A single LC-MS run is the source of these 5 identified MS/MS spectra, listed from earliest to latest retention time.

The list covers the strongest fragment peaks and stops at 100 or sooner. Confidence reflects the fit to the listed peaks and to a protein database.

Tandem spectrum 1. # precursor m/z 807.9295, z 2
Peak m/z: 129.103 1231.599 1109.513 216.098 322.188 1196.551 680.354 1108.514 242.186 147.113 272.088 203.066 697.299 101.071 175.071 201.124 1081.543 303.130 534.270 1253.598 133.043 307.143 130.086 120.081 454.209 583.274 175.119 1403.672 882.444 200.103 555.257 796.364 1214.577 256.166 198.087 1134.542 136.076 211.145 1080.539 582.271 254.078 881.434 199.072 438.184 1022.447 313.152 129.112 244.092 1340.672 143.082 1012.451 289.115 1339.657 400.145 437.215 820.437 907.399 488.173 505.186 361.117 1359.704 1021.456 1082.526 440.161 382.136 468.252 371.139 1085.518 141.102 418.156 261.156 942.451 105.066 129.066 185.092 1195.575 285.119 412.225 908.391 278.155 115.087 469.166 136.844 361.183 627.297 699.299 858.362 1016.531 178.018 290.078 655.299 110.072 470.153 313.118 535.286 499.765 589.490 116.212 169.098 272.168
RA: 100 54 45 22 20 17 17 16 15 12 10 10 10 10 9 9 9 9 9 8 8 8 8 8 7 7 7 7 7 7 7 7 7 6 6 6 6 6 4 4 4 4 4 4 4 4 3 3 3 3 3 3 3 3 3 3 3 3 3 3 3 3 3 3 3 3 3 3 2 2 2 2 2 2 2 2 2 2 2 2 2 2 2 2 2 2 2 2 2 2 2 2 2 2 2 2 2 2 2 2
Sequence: AAIKPLEQTEC[Carbamidomethyl]LNK 0.99
Mass error: -0.2 ppm
Bonds covered: 8 of 13
Protein: Nesprin-2 (SYNE2, Q8WXH0)
Species: Homo sapiens
Ion assignments:
  147.11 y1
  261.16 y2
  534.27 y4
  1021.46 y8
  1134.54 y9
  1231.60 y10
  1359.70 y11
  680.35 y11^2
  143.08 b2
  256.17 b3
  129.10 y1-18
  130.09 y1-17
  1214.58 y10-17
  115.09 a2
  101.07 imm. Q
  133.04 imm. C(cam)
Likely interfering peptide: DSSQSPSQVDQFC[Carbamidomethyl]K (2+), giving b2 203.07, y2 307.14, b4 418.16, y3 454.21, b5 505.19, y4 582.27, y5 697.30, y6 796.36, y9 1108.51

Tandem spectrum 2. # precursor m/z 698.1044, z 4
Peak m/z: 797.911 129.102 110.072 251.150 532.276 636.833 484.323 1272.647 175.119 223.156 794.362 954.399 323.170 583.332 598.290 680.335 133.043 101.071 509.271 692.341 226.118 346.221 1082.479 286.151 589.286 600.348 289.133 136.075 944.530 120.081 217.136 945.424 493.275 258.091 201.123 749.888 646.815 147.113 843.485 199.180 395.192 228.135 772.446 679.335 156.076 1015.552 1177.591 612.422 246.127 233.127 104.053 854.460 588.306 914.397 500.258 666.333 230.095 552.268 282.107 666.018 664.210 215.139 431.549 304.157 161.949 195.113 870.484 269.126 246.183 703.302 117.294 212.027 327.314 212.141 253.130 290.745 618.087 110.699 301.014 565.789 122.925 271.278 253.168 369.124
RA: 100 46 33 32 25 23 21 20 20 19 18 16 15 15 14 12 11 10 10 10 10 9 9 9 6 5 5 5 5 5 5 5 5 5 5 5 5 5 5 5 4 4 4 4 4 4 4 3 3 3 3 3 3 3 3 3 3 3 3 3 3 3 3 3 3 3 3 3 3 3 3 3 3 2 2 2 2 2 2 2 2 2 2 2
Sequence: HLLEGEDC[Carbamidomethyl]KLPPQPC[Carbamidomethyl]ATAC[Carbamidomethyl]KPVIR 0.99
Mass error: +2.2 ppm
Bonds covered: 17 of 23
Protein: Keratin, type I cuticular Ha6 (KRT36, O76013)
Species: Homo sapiens
Ion assignments:
  175.12 y1
  484.32 y4
  612.42 y5
  772.45 y6
  843.49 y7
  944.53 y8
  1015.55 y9
  588.31 y10^2
  1272.65 y11
  636.83 y11^2
  797.91 y14^2
  532.28 y14^3
  854.46 y15^2
  666.02 y17^3
  251.15 b2
  493.28 b4
  679.34 b6
  794.36 b7
  954.40 b8
  1082.48 b9
  598.29 b10^2
  646.82 b11^2
  431.55 b11^3
  692.34 y12-17^2
  346.22 b3-18
  589.29 b10-18^2
  223.16 a2
  195.11 int. PP
  226.12 int. PQ
  230.10 int. PC[Carbamidomethyl]-28
  258.09 int. PC[Carbamidomethyl]
  289.13 int. C[Carbamidomethyl]K
  323.17 int. PPQ
  101.07 imm. Q
  110.07 imm. H
  133.04 imm. C(cam)

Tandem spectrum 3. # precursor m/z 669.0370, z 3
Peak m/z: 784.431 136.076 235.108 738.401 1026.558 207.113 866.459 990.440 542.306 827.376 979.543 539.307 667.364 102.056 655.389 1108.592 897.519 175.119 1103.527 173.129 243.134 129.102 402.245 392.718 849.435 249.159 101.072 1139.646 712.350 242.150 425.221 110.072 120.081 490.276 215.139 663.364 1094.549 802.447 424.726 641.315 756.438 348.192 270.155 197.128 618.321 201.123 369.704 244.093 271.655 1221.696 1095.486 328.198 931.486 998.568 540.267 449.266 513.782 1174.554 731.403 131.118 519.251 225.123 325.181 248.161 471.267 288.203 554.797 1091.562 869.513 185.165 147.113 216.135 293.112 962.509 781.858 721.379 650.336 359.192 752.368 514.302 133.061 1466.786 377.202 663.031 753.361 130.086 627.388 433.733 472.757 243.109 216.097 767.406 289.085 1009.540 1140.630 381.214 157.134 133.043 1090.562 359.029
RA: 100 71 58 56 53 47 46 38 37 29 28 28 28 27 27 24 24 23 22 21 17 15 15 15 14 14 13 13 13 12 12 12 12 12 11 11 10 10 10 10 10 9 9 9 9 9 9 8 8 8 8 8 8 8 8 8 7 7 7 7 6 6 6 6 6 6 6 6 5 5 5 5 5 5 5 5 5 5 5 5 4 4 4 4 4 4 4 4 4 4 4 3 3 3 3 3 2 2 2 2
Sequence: RTVNALEIELQAQHNLR 0.99
Mass error: +1.3 ppm
Bonds covered: 13 of 16
Ion assignments:
  175.12 y1
  288.20 y2
  402.25 y3
  539.31 y4
  270.16 y4^2
  667.36 y5
  738.40 y6
  369.70 y6^2
  866.46 y7
  433.73 y7^2
  979.54 y8
  490.28 y8^2
  1108.59 y9
  554.80 y9^2
  471.27 b4
  542.31 b5
  271.66 b5^2
  655.39 b6
  328.20 b6^2
  784.43 b7
  392.72 b7^2
  897.52 b8
  449.27 b8^2
  1026.56 b9
  513.78 b9^2
  1139.65 b10
  1466.79 b13
  650.34 y5-17
  721.38 y6-17
  849.44 y7-17
  425.22 y7-17^2
  962.51 y8-17
  1091.56 y9-17
  767.41 b7-17
  1009.54 b9-17
  756.44 a7
  998.57 a9
  663.03 precursor-18^3
  663.36 precursor-17^3
  173.13 int. TV-28
  201.12 int. TV
  215.14 int. LE-28
  225.12 int. LE-18
  242.15 int. LQ
  243.13 int. LE
  101.07 imm. Q
  102.06 imm. E
  110.07 imm. H
Likely interfering peptide: YALYDATYETK (2+), giving y1 147.11, b2 235.11, y2 248.16, b3 348.19, y3 377.20, y4 540.27, y5 641.32, y6 712.35, y7 827.38, y8 990.44, y9 1103.53

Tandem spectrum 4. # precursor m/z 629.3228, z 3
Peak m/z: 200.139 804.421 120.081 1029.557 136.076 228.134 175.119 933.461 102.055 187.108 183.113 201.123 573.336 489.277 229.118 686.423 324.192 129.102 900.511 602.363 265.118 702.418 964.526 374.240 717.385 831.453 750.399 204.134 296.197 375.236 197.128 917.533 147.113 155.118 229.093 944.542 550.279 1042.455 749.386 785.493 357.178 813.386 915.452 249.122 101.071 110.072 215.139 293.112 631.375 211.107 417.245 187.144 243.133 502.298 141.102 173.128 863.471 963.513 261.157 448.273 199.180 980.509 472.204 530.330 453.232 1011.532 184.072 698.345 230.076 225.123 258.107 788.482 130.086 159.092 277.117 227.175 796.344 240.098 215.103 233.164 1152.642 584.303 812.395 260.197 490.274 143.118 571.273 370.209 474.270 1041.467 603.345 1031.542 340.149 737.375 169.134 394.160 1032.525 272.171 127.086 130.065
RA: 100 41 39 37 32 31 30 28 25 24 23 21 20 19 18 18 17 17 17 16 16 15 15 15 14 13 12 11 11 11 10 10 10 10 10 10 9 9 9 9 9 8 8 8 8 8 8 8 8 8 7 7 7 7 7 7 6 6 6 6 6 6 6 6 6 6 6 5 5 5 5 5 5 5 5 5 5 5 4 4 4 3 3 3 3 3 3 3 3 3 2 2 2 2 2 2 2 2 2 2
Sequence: QLEQENAELEATLLER 0.90
Mass error: +2.0 ppm
Bonds covered: 8 of 15
Protein: Keratin, type I cuticular Ha8 (KRT38, O76015)
Species: Homo sapiens
Ion assignments:
  175.12 y1
  417.25 y3
  530.33 y4
  631.38 y5
  702.42 y6
  831.45 y7
  944.54 y8
  813.39 b7
  749.39 y13-18^2
  225.12 b2-17
  796.34 b7-17
  101.07 a1
  102.06 imm. E

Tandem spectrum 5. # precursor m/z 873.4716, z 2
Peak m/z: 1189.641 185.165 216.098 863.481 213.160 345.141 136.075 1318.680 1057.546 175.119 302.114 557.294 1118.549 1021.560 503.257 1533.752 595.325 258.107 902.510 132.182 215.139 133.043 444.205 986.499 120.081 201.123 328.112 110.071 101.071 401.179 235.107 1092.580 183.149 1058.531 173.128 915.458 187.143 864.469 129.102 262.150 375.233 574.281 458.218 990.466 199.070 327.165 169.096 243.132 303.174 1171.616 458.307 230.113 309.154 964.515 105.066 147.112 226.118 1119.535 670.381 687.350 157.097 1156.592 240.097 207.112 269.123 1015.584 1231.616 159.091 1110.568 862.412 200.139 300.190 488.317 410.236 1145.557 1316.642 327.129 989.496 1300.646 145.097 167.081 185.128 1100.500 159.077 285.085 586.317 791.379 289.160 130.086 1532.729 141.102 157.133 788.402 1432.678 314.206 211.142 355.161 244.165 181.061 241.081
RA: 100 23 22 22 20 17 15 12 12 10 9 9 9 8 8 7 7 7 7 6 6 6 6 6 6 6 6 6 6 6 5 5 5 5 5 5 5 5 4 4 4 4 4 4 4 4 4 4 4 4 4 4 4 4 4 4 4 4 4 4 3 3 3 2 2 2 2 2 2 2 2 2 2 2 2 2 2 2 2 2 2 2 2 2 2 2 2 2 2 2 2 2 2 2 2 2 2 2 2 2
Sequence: IVSQEPAGTPMFLLSR 0.90
Mass error: +6.0 ppm
Bonds covered: 12 of 15
Protein: Desmoglein-3 (DSG3, P32926)
Species: Homo sapiens
Ion assignments:
  175.12 y1
  262.15 y2
  375.23 y3
  488.32 y4
  863.48 y7
  964.52 y8
  1021.56 y9
  1092.58 y10
  1189.64 y11
  595.33 y11^2
  1318.68 y12
  1533.75 y14
  213.16 b2
  300.19 b3
  557.29 b5
  1171.62 y11-18
  586.32 y11-18^2
  1300.65 y12-18
  410.24 b4-18
  185.17 a2
  864.47 precursor-18^2
  141.10 int. PA-28
  159.08 int. GT
  169.10 int. PA
  173.13 int. LS-28
  201.12 int. LS
  216.10 int. SQ
  226.12 int. PAG
  230.11 int. AGT
  240.10 int. QE-18
  258.11 int. QE
  327.13 int. SQE-18
  327.17 int. PAGT
  345.14 int. SQE
  355.16 int. QEP
  444.21 int. VSQE
  101.07 imm. Q
  120.08 imm. F
Likely interfering peptide: LVTDC[Carbamidomethyl]VAAMNPDAVLR (2+), giving b3 314.21, y4 458.31, y10 1057.55, y12 1316.64

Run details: The material is from Homo sapiens. Label-free proteomic comparison of the two craniopharyngioma subtypes, adamantinomatous (ACP) and papillary (PCP), using frozen tumor tissue. Six ACP and six PCP tumors were each analysed by single-run LC-MS/MS to find subtype-associated protein changes. Sample details: material: tumor tissue; clinical group: adamantinomatous craniopharyngioma. enzyme=trypsin. Instrument = Q Exactive Plus; fragmentation = HCD.